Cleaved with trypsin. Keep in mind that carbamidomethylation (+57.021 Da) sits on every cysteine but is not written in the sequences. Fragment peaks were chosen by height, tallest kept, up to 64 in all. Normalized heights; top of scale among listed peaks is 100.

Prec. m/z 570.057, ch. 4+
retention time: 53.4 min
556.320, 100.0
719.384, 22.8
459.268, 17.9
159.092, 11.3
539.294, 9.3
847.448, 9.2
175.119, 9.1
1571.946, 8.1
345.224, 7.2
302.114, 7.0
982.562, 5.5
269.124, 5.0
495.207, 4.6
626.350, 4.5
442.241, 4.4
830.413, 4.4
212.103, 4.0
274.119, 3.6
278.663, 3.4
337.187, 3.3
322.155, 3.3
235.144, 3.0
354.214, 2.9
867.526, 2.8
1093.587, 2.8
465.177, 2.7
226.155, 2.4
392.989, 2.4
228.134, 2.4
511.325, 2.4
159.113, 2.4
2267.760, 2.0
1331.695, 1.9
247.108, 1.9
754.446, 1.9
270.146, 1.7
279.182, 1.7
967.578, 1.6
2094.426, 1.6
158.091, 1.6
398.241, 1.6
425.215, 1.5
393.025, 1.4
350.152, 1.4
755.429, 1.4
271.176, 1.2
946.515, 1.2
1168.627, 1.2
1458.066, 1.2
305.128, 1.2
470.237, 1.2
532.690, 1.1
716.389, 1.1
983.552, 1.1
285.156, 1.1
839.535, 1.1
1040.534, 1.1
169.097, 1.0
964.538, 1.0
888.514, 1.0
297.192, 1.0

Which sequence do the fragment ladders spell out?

Neutral mass 2276.199 Da (precursor m/z 570.057, 4+).

y ions: C-terminus first, starting mass water plus a proton (19.018):
y1 175.119: +156.101 = R
y3 345.224: +170.105 = a gap that may be A + V, or G + L/I (this step gives no order)
y4 459.268: +114.044 = N
y5 556.320: +97.052 = P
y6 719.384: +163.064 = Y
y7 847.448: +128.064 = Q
y8 946.515: +99.067 = V
Subtracting the last y ion from MH+: 1330.69 = residues left unassigned

b ladder as read from the N-terminus, with a proton (1.007) as the base:
b2 226.155: +225.148 = a gap that may be K + P (this step gives no order)
b3 297.192: +71.037 = A
b4 398.241: +101.049 = T
b5 511.325: +113.084 = L/I
b6 626.350: +115.025 = D
b7 754.446: +128.096 = K
b8 867.526: +113.080 = L/I
b9 982.562: +115.036 = D
b10 1168.627: +186.065 = W
b11 1331.695: +163.068 = Y

So far the sequence reads [225.148 Da]ATLDKLDWYVQYPN[170.105 Da]R, with masses in place of the unread parts. Each L may be isoleucine.

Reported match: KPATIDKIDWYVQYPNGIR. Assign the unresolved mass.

- KP: calculated 225.148, observed 225.148
- GI: calculated 170.106, observed 170.105
Whole peptide: calculated 2276.195 Da, measured 2276.199.

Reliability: 99%
Interpreted peaks: {"y1": 175.119, "y3": 345.224, "y4": 459.268, "y5": 556.320, "y5 2+": 278.663, "y6": 719.384, "y7": 847.448, "y8": 946.515, "b2": 226.155, "b3": 297.192, "b4": 398.241, "b5": 511.325, "b6": 626.350, "b7": 754.446, "b8": 867.526, "b9": 982.562, "b10": 1168.627, "b11": 1331.695, "y1-NH3": 158.091, "y2-NH3": 271.176, "y4-NH3": 442.241, "y5-NH3": 539.294, "y7-NH3": 830.413, "b3-H2O": 279.182, "b9-H2O": 964.538, "a8": 839.535, "internal-PA": 169.097, "internal-PN": 212.103, "internal-VQ": 228.134, "internal-PNG": 269.124, "internal-PAT": 270.146, "internal-DW-CO": 274.119, "internal-NGI": 285.156, "internal-DW": 302.114, "internal-WY-CO": 322.155, "internal-WY": 350.152, "internal-DWY": 465.177, "Imm-W": 159.092}